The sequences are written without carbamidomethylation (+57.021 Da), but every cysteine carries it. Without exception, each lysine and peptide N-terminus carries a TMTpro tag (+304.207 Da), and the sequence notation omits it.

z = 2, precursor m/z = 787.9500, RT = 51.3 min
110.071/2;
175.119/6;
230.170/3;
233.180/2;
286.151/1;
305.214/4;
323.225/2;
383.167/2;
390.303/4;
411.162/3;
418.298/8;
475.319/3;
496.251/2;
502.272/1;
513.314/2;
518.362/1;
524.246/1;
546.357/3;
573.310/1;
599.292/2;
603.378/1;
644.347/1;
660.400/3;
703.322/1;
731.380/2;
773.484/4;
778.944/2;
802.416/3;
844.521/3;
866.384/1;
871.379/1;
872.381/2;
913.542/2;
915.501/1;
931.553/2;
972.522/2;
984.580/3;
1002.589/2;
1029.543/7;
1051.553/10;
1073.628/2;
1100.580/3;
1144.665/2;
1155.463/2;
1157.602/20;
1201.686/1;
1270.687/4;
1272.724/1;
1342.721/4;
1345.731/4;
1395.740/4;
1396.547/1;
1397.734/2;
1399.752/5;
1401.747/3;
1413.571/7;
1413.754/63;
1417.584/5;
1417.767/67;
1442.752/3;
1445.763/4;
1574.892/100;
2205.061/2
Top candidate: LGAGGLASAAAGAQR, probability 0.99
Modified residues: only the fixed ones | Chemical formula: C60[13C]7H116N20[15N]2O21 | Calculated monoisotopic mass: 1573.8861 Da | Cleavages seen: 14 of 14 | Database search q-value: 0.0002 | From protein: Proline-rich transmembrane protein 1 (Prrt1, Q6MG82) | Residues: 59-73 | Precursor neutral mass: 1573.885 Da | Order not shown by the fragments: none
Peak identities:
- 175.119: y1
- 286.151: y2-NH3
- 305.214: tag ion
- 390.303: a1
- 418.298: b1
- 475.319: b2
- 502.272: y5
- 518.362: a3
- 546.357: b3
- 573.310: y6
- 603.378: b4
- 644.347: y7
- 660.400: b5
- 731.380: y8
- 773.484: b6
- 778.944: parent-H2O++
- 802.416: y9
- 844.521: b7
- 913.542: b8-H2O
- 915.501: y10
- 931.553: b8
- 972.522: y11
- 984.580: b9-H2O
- 1002.589: b9
- 1029.543: y12
- 1073.628: b10
- 1100.580: y13
- 1144.665: b11
- 1157.602: y14
- 1201.686: b12
- 1272.724: b13
- 1574.892: parent

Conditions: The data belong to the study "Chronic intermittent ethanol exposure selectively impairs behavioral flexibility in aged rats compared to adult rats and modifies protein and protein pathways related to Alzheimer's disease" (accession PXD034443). The specimen is from Rattus norvegicus. Experimental condition: material: hippocampus; time: aged (70 weeks old at start); tmt mix: ethanol gavage and water gavage rats; fraction: 10. enzyme=trypsin. The data come from Q Exactive HF.